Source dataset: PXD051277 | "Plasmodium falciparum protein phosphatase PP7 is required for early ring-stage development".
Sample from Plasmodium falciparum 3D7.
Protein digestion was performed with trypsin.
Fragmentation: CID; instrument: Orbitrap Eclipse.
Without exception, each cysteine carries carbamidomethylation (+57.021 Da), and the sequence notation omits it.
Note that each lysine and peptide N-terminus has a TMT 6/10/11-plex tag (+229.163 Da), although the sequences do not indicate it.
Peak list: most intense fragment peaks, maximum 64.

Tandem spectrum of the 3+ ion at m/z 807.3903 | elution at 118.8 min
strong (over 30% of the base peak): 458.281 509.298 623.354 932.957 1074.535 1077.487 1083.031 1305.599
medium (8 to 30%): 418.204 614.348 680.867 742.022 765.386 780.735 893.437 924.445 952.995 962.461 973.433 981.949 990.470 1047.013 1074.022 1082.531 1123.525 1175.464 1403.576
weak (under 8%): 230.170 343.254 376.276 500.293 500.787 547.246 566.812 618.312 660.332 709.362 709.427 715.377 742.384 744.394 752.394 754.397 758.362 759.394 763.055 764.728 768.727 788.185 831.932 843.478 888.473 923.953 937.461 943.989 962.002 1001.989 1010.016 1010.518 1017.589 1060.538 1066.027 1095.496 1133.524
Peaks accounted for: cleaved tag = 230.170; b1+ = 343.254; y3+ = 418.204; b2+ = 458.281; y6-H2O++ = 500.293; y6-NH3++ = 500.787; y6++ = 509.298; y4+ = 547.246; y7++ = 566.812; y8-H2O++ = 614.348; b3+ = 618.312; y8++ = 623.354; y5+ = 660.332; y9++ = 680.867; y10-H3PO4++ = 715.377; b4+ = 765.386; b10-H3PO4++ = 831.932; b11-H3PO4++ = 888.473; b5+ = 893.437; y13-H3PO4++ = 932.957; b11++ = 937.461; b12-H3PO4++ = 952.995; b6-H3PO4+ = 962.461; y13-NH3++ = 973.433; y13++ = 981.949; y14-H3PO4++ = 990.470; b12++ = 1001.989; b13-H3PO4++ = 1010.016; b13-H3PO4++ 13C = 1010.518; y6+ = 1017.589; b14-H3PO4++ = 1074.535; b7-H3PO4+ = 1077.487; b14++ = 1123.525; b7+ = 1175.464; b9-H3PO4+ = 1305.599; b9+ = 1403.576
Best match: IDCFQS[+79.9663]DIDKLENER, probability 99%
Matched intensity: 76%; Taxon: Plasmodium falciparum; Observed mass: 2419.149 Da; Residues whose order the peaks leave open: N13-E14